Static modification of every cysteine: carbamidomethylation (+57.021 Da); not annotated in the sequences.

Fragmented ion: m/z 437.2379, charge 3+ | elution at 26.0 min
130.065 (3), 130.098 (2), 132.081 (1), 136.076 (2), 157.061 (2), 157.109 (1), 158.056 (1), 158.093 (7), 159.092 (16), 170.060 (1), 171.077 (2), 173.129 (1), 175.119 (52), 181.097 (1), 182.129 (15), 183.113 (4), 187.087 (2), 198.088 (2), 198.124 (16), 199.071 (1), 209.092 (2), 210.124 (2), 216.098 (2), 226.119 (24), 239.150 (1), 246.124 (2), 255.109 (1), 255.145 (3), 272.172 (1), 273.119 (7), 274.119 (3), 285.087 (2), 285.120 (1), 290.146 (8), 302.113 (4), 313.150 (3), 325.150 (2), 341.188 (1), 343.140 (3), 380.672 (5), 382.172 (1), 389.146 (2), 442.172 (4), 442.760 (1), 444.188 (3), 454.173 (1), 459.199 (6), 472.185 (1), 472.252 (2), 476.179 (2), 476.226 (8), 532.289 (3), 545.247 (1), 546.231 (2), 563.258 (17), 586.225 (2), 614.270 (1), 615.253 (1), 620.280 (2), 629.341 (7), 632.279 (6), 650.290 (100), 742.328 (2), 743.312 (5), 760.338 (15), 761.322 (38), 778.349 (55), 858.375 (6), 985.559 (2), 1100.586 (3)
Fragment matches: 136.076 Imm-Y; 157.109 y(1)-H2O; 158.093 y(1)-NH3; 175.119 y(1); 210.124 b(2)-H2O; 255.145 y(2)-NH3; 272.172 y(2); 325.150 b(3); 341.188 b(6) 2+; 442.760 y(7) 2+; 532.289 y(4); 629.341 y(5); 985.559 y(8)
Putative IDs:
1) QVD(-18.01)TVRPPYPR, probability 70%
2) anything else, probability 30%
Observed mass: 1308.692 Da

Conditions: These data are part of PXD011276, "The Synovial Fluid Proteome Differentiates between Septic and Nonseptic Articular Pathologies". Source species: Equus caballus. Conditions of this sample: material: synovial fluid; health: healthy; collection: post mortem, abattoir; extract: ProteoMiner low-abundance protein enrichment, on-bead tryptic digest. Digestion was done with trypsin. Spectrometer: Q Exactive.